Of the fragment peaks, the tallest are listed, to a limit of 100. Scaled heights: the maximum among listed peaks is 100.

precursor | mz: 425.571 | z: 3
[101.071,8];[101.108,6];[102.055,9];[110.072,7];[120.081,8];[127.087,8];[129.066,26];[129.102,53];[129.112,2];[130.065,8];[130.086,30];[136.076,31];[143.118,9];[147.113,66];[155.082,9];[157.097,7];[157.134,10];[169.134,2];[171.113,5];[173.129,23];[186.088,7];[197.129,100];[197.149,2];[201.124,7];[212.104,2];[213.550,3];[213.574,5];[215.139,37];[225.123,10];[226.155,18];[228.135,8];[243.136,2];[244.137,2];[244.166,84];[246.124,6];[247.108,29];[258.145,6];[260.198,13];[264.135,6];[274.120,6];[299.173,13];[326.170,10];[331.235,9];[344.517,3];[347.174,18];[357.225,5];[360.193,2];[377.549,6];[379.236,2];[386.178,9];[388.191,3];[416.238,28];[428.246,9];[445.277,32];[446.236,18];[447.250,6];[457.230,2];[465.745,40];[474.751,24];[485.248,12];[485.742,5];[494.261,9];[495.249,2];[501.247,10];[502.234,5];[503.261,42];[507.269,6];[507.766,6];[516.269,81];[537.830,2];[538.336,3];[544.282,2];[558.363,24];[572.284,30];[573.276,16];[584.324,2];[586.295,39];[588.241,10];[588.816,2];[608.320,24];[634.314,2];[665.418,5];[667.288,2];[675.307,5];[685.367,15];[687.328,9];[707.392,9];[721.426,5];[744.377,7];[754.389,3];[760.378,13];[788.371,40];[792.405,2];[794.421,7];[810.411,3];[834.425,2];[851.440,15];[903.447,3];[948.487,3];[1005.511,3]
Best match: VGIGPGSVCTTRK, probability 0.90
Modified residues: none; Formula: C53H95N17O17S; Monoisotopic mass: 1273.6813 Da; Bonds covered: 8 of 12; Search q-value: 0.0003; Protein: GMP reductase 2 (Gmpr2, Q99L27); Protein positions: 178-190; Precursor neutral mass: 1273.691 Da
Interpreted peaks: y_1 (147.11); y_5 (608.32); y_6 (707.39); y_7 (794.42); y_8 (851.44); y_9 (948.49); y_9(2+) (474.75); y_10 (1005.51); y_10(2+) (503.26); b_2 (157.10); y_1-17 (130.09); y_9-18(2+) (465.75); y_10-18(2+) (494.26); a_2 (129.10); int. GPG (212.10); int. GIG (228.14); K immonium (101.11); R immonium (129.11)

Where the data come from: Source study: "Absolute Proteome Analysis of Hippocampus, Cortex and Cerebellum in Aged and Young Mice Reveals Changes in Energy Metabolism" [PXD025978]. Source organism: Mus musculus. Sample details: strain: C57BL/10J; extract: SDS lysate, MED FASP LysC and trypsin digest. Protease used: trypsin. Setup: Q Exactive HF, HCD.